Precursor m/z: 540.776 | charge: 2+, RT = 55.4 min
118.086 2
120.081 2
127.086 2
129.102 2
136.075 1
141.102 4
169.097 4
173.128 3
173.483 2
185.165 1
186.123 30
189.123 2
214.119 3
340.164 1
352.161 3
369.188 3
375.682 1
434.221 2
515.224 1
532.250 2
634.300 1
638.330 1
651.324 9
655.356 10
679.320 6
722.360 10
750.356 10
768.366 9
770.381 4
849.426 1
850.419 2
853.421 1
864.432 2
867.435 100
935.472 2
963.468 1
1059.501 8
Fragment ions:
- 118.09: y1+
- 189.12: y2+
- 655.36: y5+
- 770.38: y6+
- 867.44: y7+
- 434.22: y7++
- 214.12: b2+
- 963.47: b8+
- 638.33: y5-NH3+
- 849.43: y7-H2O+
- 186.12: a2+
- 935.47: a8+
- 369.19: internal PDR
- 532.25: internal PDRY
- 679.32: internal PDRYF
- 750.36: internal PDRYFA
- 120.08: F immonium
- 136.08: Y immonium
Proposed sequence: NVPDRYFAV (99%)
PTMs: none
Elemental formula: C50H73N13O14
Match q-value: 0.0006
From protein: Immunoglobulin superfamily member 3 (IGSF3, O75054)
Protein positions: 308-316
Species: Homo sapiens
Precursor neutral mass: 1079.537 Da
Order not fixed by the main ion series: N1-V2, R5-F7

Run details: The sample comes from Homo sapiens. Sample conditions: run type: fraction series; strain: SK-N-MC expressing HLA-A*02:01; material: cells; health: Ewing sarcoma; treatment: untreated; extract: HLA class I peptides (bb7.2 immunoprecipitation); fraction: 10. The peptides were not produced by a protease digestion step. Which instrument? Orbitrap Fusion.